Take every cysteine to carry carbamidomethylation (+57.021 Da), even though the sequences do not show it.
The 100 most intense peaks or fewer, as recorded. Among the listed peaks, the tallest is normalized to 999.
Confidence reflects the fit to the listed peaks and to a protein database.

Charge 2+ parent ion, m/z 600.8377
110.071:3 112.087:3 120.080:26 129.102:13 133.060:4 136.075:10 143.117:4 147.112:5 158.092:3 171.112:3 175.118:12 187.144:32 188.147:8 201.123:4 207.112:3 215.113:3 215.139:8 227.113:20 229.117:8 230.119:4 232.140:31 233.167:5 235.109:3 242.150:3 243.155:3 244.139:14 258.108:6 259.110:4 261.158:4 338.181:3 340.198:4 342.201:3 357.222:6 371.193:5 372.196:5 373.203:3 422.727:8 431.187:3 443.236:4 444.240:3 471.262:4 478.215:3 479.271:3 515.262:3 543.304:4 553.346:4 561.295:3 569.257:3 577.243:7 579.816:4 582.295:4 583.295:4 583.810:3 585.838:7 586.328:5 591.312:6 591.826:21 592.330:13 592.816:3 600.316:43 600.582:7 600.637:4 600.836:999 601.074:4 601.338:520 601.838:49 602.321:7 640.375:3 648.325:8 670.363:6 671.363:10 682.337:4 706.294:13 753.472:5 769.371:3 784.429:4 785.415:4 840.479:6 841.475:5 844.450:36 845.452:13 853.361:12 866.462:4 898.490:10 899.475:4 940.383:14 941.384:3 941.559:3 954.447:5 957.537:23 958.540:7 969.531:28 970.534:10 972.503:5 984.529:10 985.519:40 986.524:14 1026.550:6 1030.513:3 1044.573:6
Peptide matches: {"SRLPVSLSEGR": 0.99}
Molecular formula: C50H89N17O17 | Calculated monoisotopic mass: 1199.6622 Da | Share of listed intensity explained: 79% | Bond coverage: 8 of 10 | Protein: IgGFc-binding protein (FCGBP, Q9Y6R7) | Protein positions: 557-567 | Species: Homo sapiens | Order taken from the database: S1-R2, P4-V5
What each peak is: 112.087 -> Imm-R-NH3; 158.092 -> y1-NH3; 175.118 -> y1; 215.113 -> y2-NH3; 227.113 -> b2-NH3; 232.140 -> y2; 244.139 -> b2; 340.198 -> b3-NH3; 357.222 -> b3; 422.727 -> y8^2+; 431.187 -> y4-NH3; 479.271 -> y9^2+; 553.346 -> b5; 561.295 -> y5; 591.826 -> precursor-H2O^2+; 592.330 -> precursor-H2O^2+ isotope; 600.836 -> precursor^2+; 601.338 -> precursor^2+ isotope; 601.838 -> precursor^2+ 2nd isotope; 640.375 -> b6; 648.325 -> y6; 753.472 -> b7; 840.479 -> b8; 841.475 -> b8 isotope; 844.450 -> y8; 845.452 -> y8 isotope; 957.537 -> y9; 958.540 -> y9 isotope; 969.531 -> b9; 970.534 -> b9 isotope; 1026.550 -> b10

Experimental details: Species of origin: Homo sapiens. Sample conditions: material: colon biopsy tissue; clinical group: severe ulcerative colitis; treatment: none (no infliximab history). Digestion protease: trypsin. The instrument in this experiment was Orbitrap Exploris 480; ions were fragmented by HCD.